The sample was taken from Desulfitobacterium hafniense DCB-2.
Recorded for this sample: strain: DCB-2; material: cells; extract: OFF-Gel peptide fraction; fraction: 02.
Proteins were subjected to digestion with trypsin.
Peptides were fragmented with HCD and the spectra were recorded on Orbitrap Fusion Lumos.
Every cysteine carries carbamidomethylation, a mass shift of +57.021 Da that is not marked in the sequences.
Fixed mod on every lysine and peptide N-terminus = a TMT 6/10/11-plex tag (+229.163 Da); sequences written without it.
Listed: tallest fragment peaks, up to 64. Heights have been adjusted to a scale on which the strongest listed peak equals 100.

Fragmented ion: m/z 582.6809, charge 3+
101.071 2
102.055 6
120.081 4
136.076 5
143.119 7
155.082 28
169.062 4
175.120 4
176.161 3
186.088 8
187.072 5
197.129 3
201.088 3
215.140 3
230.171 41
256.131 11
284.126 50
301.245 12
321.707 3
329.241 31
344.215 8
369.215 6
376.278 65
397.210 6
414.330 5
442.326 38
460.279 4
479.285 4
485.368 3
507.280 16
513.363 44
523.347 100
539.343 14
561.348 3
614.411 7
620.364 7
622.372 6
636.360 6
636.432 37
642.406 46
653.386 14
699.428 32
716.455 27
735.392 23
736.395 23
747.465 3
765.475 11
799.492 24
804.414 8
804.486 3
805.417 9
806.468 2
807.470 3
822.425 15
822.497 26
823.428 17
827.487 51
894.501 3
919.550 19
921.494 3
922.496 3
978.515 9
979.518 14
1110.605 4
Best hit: VIAEGQPGEIFK, 99%
Modified residues: only the fixed ones | Chemical formula: C75[13C]8H134N16[15N]2O22 | Calculated monoisotopic mass: 1745.0129 Da | Error: +4.6 ppm | Matched intensity: 72% | Cleavages seen: 11 of 11 | Source protein: Branched-chain-amino-acid aminotransferase (ilvE, B8FU94) | Order taken from the database: none
Identified fragments:
m/z 101.07: Imm-Q
m/z 102.06: Imm-E
m/z 120.08: Imm-F
m/z 155.08: PG internal
m/z 169.06: EG-H2O internal
m/z 186.09: GQ internal
m/z 187.07: EG internal
m/z 201.09: AE internal
m/z 230.17: intact tag
m/z 284.13: PGE internal
m/z 301.25: a1
m/z 329.24: b1
m/z 376.28: y1
m/z 397.21: PGEI internal
m/z 414.33: a2
m/z 442.33: b2
m/z 460.28: y6 2+
m/z 485.37: a3
m/z 513.36: b3
m/z 523.35: y2
m/z 614.41: a4
m/z 636.43: y3
m/z 642.41: b4
m/z 699.43: b5
m/z 747.47: y4-H2O
m/z 765.48: y4
m/z 799.49: a6
m/z 804.49: y5-H2O
m/z 822.50: y5
m/z 827.49: b6
m/z 919.55: y6
m/z 1110.61: b9